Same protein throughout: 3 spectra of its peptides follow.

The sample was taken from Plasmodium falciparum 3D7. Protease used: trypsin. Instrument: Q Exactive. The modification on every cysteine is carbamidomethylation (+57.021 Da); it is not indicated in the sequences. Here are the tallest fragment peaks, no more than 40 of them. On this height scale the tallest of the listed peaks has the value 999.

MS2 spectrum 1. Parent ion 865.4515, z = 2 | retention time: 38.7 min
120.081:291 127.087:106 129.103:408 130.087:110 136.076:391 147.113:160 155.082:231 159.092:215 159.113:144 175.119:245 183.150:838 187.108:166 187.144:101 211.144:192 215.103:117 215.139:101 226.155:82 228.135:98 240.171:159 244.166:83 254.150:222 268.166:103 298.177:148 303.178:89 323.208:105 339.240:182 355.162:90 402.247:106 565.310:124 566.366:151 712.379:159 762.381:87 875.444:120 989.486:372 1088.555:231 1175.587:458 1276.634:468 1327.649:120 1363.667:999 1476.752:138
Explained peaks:
imm. F	120.081
int(GP-CO)	127.087
a2+	129.103
imm. Y	136.076
int(GP)	155.082
int(SV-CO)	159.113
y1+	175.119
int(PI-CO)	183.150
int(SV)	187.108
int(PI)	211.144
a3+	226.155
int(VQ)	228.135
b3+	254.150
int(GPI)	268.166
int(PIS)	298.177
y2+	303.178
y3+	402.247
y4+	565.310
y5+	712.379
y6+	875.444
y7+	989.486
y8+	1088.555
y9+	1175.587
y10+	1276.634
y11+	1363.667
y12+	1476.752
Peptide candidates:
- VGPISTSVNYFYVQR (prob. 0.99)

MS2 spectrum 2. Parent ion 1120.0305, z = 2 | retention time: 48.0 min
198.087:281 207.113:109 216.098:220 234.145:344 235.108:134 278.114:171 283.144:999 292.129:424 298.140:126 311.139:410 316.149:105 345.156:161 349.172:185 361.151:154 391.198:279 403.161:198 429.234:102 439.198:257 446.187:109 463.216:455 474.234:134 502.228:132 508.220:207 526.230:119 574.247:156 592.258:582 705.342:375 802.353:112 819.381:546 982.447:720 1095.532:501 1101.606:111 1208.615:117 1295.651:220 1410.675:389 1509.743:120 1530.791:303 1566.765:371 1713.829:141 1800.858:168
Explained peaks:
int(QS-H2O)	198.087
int(SF-CO)	207.113
int(QS)	216.098
y2+	234.145
int(SF)	235.108
int(YN)	278.114
a2+	283.144
int(YQ)	292.129
int(DSI-H2O)	298.140
b2+	311.139
int(DSI)	316.149
y3+	349.172
int(IYN)	391.198
int(DSII)	429.234
b3+	439.198
y4-NH3+	446.187
y4+	463.216
b4-H2O+	508.220
b4+	526.230
y5-H2O+	574.247
y5+	592.258
y6+	705.342
y7-NH3+	802.353
y7+	819.381
y8+	982.447
y9+	1095.532
y10+	1208.615
y11+	1295.651
y12+	1410.675
y13+	1509.743
y14+	1566.765
y15+	1713.829
y16+	1800.858
Peptide candidates:
- FYQSFGVDSIIYNIENDSK (prob. 0.99)

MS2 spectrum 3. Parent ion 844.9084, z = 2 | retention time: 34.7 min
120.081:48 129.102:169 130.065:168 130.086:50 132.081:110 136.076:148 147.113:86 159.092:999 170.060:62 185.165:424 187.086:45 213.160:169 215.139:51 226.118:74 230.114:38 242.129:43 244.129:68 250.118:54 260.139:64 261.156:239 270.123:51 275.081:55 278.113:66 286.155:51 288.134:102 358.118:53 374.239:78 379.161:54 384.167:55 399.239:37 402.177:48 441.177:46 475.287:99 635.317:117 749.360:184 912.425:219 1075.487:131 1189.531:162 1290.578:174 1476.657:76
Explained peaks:
y1-H2O+	129.102
y1-NH3+	130.086
imm. Y	136.076
y1+	147.113
imm. W	159.092
a2+	185.165
b2+	213.160
int(TI)	215.139
y2-NH3+	244.129
int(NY-CO)	250.118
int(WT-CO)	260.139
y2+	261.156
int(WT-H2O)	270.123
int(NC)	275.081
int(NY)	278.113
int(VW)	286.155
int(WT)	288.134
y3+	374.239
int(TNY)	379.161
int(WTN-H2O)	384.167
b3+	399.239
int(WTN)	402.177
int(NYY)	441.177
y4+	475.287
y5+	635.317
y6+	749.360
y7+	912.425
y8+	1075.487
y9+	1189.531
y10+	1290.578
y11+	1476.657
Peptide candidates:
- IVWTNYYNCTINK (prob. 0.99)

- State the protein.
  Translocon component PTEX88 (PF3D7_1105600, Q8IIU7).

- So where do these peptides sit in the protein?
  IVWTNYYNCTINK (423-435), VGPISTSVNYFYVQR (668-682), FYQSFGVDSIIYNIENDSK (753-771).

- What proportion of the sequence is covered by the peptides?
  Sequence coverage: 47/777 residues, 6%.